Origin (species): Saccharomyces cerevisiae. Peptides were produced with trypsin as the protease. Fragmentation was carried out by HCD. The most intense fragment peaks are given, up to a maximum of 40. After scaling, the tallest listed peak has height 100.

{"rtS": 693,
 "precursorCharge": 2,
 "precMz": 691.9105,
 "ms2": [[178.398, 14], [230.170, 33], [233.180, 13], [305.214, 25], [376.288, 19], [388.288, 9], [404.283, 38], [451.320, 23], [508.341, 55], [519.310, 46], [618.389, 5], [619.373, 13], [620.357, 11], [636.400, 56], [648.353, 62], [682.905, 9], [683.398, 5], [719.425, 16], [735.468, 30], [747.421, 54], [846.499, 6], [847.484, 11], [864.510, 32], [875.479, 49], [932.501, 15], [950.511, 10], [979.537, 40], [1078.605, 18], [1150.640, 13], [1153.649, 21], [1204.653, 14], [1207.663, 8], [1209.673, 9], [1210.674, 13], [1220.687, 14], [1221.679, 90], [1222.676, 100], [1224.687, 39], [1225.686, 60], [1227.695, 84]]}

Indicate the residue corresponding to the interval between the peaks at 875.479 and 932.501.
The distance between the peaks is 57.022, which fits the residue mass of glycine (G), 57.021.

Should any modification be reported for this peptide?
Yes - a TMTpro tag on the N-terminus and a TMTpro tag on K7.

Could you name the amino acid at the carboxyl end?
Lysine, K.

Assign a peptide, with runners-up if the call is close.
[+304.2071]-VDEVQGK[+304.2071] (0.99)

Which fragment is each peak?
451.320 y1; 508.341 y2; 636.400 y3; 735.468 y4; 864.510 y5; 979.537 y6; 404.283 b1; 519.310 b2; 648.353 b3; 747.421 b4; 875.479 b5; 932.501 b6; 618.389 y3-H2O; 619.373 y3-NH3; 846.499 y5-H2O; 847.484 y5-NH3; 376.288 a1; 620.357 a3; 719.425 a4; 682.905 parent-H2O²⁺; 683.398 parent-NH3²⁺; 305.214 intact tag

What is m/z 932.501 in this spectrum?
Ion b6 is the peak at m/z 932.501: the first 6 residues (VDEVQG), charge 1+.

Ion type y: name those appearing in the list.
y1, y2, y3, y4, y5 and y6.

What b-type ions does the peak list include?
b1, b2, b3, b4, b5 and b6.

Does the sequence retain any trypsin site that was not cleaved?
None were missed.